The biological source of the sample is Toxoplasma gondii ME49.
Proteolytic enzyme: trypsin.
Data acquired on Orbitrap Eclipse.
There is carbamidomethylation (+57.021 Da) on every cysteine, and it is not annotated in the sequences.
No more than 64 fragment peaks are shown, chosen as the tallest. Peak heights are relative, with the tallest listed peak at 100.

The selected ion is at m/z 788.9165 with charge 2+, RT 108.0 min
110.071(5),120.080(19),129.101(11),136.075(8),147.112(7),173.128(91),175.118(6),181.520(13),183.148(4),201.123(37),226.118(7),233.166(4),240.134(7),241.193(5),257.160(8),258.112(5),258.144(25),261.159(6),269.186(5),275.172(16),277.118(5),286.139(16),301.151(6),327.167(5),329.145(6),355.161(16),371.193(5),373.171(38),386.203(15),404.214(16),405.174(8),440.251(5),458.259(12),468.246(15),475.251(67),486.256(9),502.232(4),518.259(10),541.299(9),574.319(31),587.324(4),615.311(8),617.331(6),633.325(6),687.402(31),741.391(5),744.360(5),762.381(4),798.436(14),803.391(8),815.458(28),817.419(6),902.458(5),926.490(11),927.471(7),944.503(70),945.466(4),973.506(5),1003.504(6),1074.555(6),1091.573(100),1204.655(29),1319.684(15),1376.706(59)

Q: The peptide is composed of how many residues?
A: Number of residues: 14.

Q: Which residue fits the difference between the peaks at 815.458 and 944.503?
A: Peak-to-peak difference 129.045; matches glutamate (E), residue mass 129.043.

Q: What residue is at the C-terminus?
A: Lysine (K).

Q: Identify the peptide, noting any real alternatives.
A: SLGDLFEQLVAEQK
Match probability: 0.99
Other candidates: -

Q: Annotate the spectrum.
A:
imm. F: 120.080
y1-H2O+: 129.101
y1+: 147.112
a2+: 173.128
b2+: 201.123
int LF-CO: 233.166
b3-H2O+: 240.134
y2-H2O+: 257.160
b3+: 258.144
int LF: 261.159
y2+: 275.172
int FE: 277.118
int LGD: 286.139
int AEQ: 329.145
b4-H2O+: 355.161
int EQL: 371.193
b4+: 373.171
y3-H2O+: 386.203
y3+: 404.214
int FEQ: 405.174
a5+: 458.259
b5-H2O+: 468.246
y4+: 475.251
b5+: 486.256
int LFEQ: 518.259
y5+: 574.319
b6-H2O+: 615.311
b6+: 633.325
y6+: 687.402
b7-H2O+: 744.360
y7-NH3+: 798.436
y7+: 815.458
y8-H2O+: 926.490
y8-NH3+: 927.471
y8+: 944.503
b9+: 1003.504
y9-NH3+: 1074.555
y9+: 1091.573
y10+: 1204.655
y11+: 1319.684
y12+: 1376.706

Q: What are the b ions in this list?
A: b2, b3, b4, b5, b6 and b9.

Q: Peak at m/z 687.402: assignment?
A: m/z 687.402 is assigned as y6+, that is, the last 6 residues (LVAEQK), charge 1+.

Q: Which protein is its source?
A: SAC1 phosphoinositide phosphatase, putative (TGME49_316230, S8EX57), residues 531 to 544.